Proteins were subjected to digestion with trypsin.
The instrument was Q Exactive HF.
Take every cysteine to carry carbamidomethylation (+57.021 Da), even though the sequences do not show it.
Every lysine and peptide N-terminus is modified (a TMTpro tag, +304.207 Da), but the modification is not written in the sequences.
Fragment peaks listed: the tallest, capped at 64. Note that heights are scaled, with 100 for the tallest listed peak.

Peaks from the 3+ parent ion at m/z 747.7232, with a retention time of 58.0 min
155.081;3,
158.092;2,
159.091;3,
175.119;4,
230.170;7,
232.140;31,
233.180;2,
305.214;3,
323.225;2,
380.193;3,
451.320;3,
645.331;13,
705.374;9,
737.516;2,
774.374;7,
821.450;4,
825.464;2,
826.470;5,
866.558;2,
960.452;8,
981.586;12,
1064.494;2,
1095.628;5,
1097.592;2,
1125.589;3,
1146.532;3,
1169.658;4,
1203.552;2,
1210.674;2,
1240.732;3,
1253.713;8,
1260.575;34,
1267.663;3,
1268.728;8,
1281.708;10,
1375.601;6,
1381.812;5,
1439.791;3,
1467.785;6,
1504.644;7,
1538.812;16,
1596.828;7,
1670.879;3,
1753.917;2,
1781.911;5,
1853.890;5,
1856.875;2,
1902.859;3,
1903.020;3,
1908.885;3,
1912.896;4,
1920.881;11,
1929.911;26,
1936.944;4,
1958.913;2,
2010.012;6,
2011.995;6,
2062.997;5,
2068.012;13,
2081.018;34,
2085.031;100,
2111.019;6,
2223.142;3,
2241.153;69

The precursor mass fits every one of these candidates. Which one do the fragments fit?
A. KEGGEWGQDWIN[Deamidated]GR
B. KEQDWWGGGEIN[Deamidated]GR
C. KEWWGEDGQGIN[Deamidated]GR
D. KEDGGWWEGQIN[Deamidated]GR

D
How many b and y ions match? 8 for A, 9 for B, 10 for C and 19 for D.

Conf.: 98%
Interpreted peaks:
2241.153,precursor
1260.575,y(11)
232.140,y(2)
645.331,y(6)
981.586,b(3)
1281.708,b(6)
960.452,y(8)
1253.713,a(6)
774.374,y(7)
1596.828,b(8)
1504.644,y(13)
1467.785,b(7)
2010.012,b(12)
1375.601,y(12)
1781.911,b(10)
1095.628,b(5)
175.119,y(1)
1146.532,y(9)
305.214,intact tag
159.091,Imm-W
1439.791,a(7)
1753.917,a(10)
737.516,b(1)
158.092,y(1)-NH3
1203.552,y(10)
866.558,b(2)